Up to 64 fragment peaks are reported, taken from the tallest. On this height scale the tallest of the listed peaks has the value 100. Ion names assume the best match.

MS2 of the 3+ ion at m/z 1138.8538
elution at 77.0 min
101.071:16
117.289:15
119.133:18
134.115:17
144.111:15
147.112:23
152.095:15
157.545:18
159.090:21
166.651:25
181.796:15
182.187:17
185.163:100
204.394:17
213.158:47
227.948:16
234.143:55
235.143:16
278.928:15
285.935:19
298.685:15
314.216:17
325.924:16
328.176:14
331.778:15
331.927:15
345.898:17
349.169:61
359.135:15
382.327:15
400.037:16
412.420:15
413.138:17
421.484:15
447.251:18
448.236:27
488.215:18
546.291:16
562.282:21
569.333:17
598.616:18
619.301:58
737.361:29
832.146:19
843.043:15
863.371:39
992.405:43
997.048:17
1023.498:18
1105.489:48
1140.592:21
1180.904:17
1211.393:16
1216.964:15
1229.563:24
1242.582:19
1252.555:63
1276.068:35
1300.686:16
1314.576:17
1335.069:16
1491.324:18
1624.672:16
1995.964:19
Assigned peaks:
147.112 → y1 +K
234.143 → y2 +S
349.169 → y3 +N[Deamidated]
448.236 → y4 +V
562.282 → y5 +N
619.301 → y6 +G
863.371 → y8 +ED
992.405 → y9 +E
1105.489 → y10 +L
1252.555 → y11 +F
213.158 → b2 +IV
185.163 → a2
488.215 → internal LQMD
101.071 → imm. Q
Sequence: IVTNYFSAHDNDANLQMDIFLEEDGNVN[Deamidated]SK (90%)
PTMs: deamidation on N28
Chemical formula: C147H220N38O54S
Monoisotopic mass: 3413.5358 Da
Matched intensity: 41%
Source protein: Coagulation factor XIII A chain (F13A1, P00488)

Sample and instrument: The sample under study is from Homo sapiens. Sample details: clinical group: histologically normal; time: adult; material: platelets; extract: basic reversed-phase peptide fractionation; method: basic reversed-phase fractionation, LTQ Orbitrap Velos; fraction: 13. The digesting enzyme was trypsin. Ion dissociation was performed by HCD.